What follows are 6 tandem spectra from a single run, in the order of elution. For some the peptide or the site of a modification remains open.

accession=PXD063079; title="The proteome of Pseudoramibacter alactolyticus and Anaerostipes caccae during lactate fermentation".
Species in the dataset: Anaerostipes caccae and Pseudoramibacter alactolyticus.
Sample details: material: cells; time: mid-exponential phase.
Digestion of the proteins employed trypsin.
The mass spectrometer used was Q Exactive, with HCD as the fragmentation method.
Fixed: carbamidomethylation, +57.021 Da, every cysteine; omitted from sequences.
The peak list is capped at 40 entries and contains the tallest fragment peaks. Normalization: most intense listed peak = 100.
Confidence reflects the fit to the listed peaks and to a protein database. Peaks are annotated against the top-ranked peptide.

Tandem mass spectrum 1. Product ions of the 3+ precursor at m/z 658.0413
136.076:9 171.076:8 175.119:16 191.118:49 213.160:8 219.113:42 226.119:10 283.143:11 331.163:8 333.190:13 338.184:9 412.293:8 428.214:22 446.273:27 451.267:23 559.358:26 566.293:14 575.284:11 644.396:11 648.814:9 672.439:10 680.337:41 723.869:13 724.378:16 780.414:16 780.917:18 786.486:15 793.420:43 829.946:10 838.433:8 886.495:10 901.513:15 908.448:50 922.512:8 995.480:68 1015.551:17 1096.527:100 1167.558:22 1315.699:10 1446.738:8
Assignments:
175.119	y1 +R
333.190	y3 +SA
446.273	y4 +L
559.358	y5 +I
672.439	y6 +L
786.486	y7 +N
901.513	y8 +D
1015.551	y9 +N
1315.699	y12 +GDK
1446.738	y13 +M
723.869	y13^2+
780.414	y14^2+ +I
829.946	y15^2+ +V
886.495	y16^2+ +L
412.293	b4
780.917	y14^2+ M+1
Match: KALVIMGDKNDNLILSAR as its M+1 isotope, secure
Cleavages seen: 13 of 17

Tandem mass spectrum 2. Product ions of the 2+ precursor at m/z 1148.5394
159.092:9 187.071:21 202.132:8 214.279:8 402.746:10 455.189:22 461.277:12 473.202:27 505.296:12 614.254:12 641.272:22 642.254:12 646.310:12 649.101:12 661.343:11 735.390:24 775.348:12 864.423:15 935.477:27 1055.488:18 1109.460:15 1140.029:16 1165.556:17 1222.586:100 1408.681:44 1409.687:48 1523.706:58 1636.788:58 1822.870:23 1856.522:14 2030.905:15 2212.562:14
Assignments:
505.296	y4
735.390	y6 +TE
864.423	y7 +E
935.477	y8 +A
1165.556	y10 +TE
1222.586	y11 +G
1408.681	y13 +SV
1523.706	y14 +D
1636.788	y15 +L
1822.870	y16 +W
187.071	b2 +DA
473.202	b5 +ANT
455.189	b5-H2O
641.272	b6-H2O
642.254	b6-NH3
1055.488	b10-H2O
159.092	W immonium
1409.687	y13 M+1
Match: DAANTWLDSVGTEAETEETKK as its M+1 isotope, secure
Cleavages seen: 11 of 20

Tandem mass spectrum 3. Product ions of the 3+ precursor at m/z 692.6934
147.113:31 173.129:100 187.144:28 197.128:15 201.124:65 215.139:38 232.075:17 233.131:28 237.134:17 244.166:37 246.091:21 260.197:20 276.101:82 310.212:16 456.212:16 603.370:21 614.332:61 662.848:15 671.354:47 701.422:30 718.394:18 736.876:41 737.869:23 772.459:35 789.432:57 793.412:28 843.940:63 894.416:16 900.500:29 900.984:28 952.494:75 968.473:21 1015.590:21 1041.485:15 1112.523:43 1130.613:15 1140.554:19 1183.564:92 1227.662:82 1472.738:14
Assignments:
147.113	y1 +K
260.197	y2 +L
701.422	y7
772.459	y8 +A
1015.590	y10 +DK
1130.613	y11 +D
1227.662	y12 +P
614.332	y12^2+
671.354	y13^2+ +N
1472.738	y14 +M
736.876	y14^2+
793.412	y15^2+ +I
843.940	y16^2+ +T
276.101	b3 +GAM(ox)
662.848	y13-NH3^2+
187.144	int. LT-CO
197.128	int. LT-H2O
215.139	int. LT
246.091	int. MN
456.212	int. PDDK
Match: GAM(ox)LTIMNPDDKAGLEAALK as its M+1 isotope, secure
Cleavages seen: 12 of 19

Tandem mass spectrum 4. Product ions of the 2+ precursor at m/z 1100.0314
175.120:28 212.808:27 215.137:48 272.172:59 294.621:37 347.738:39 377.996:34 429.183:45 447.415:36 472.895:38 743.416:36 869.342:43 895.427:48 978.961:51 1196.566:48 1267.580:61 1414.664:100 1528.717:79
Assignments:
175.120	y1 +R
895.427	y7
1196.566	y10 +DVS
1267.580	y11 +A
1414.664	y12 +F
215.137	a2
429.183	int. PEAM
Match: EIPEAMIFADVSNYDEAKR as its M+1 isotope, probable
Cleavages seen: 5 of 18

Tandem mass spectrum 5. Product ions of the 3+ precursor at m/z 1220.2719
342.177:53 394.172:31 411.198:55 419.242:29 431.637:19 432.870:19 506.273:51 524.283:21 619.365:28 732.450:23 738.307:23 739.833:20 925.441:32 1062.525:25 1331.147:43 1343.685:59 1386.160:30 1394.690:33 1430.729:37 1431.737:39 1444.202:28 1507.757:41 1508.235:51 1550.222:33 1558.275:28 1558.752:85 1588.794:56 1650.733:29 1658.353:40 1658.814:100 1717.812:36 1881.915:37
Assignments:
419.242	y3 +PFR
506.273	y4 +S
619.365	y5 +L
732.450	y6 +I
1343.685	y11
1430.729	y12 +S
1588.794	y14 +GT
1717.812	y15 +E
1062.525	y18^2+ +N(deam)KY
1394.690	y24^2+
1444.202	y25^2+ +V
1508.235	y27^2+ +GA
1558.752	y28^2+ +T
1658.814	y30^2+ +SI
342.177	b3 +NNI
1386.160	y24-NH3^2+
1550.222	y28-NH3^2+
411.198	b4-H2O
524.283	b5-H2O
1431.737	y12 M+1
Match: NNISITGAVQFGQGFN(deam)KYEGTSPEEQQILSPFR as its M+1 isotope, favoured; else NNISITGAVQ(deam)FGQGFNKYEGTSPEEQQILSPFR as its M+1 isotope, outside chance; else NNISITGAVQFGQ(deam)GFNKYEGTSPEEQQILSPFR as its M+1 isotope, outside chance

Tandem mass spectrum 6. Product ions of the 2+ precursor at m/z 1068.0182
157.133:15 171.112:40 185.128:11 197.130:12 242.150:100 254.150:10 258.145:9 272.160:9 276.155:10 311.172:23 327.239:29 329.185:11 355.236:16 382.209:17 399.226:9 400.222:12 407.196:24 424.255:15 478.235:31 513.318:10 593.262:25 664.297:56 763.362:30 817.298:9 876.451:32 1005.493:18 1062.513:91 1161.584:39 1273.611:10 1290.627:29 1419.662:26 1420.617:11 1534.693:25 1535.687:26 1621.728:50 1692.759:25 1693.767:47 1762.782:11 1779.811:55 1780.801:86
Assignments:
276.155	y2 +EK
407.196	y3 +M
478.235	y4 +A
593.262	y5 +D
664.297	y6 +A
763.362	y7 +V
876.451	y8 +L
1005.493	y9 +E
1062.513	y10 +G
1161.584	y11 +V
1290.627	y12 +E
1419.662	y13 +E
1534.693	y14 +D
1621.728	y15 +S
1692.759	y16 +A
1779.811	y17 +S
171.112	b2 +VA
242.150	b3 +A
355.236	b4 +I
258.145	y2-H2O
1762.782	y17-NH3
424.255	b5-H2O
327.239	a4
157.133	int. AI-CO
185.128	int. AI
254.150	int. AIS-H2O
272.160	int. AIS
399.226	int. VGEL
1535.687	y14 M+1
1693.767	y16 M+1
1780.801	y17 M+1
Match: VAAISASDEEVGELVADAMEK as its M+1 isotope, secure
Cleavages seen: 18 of 20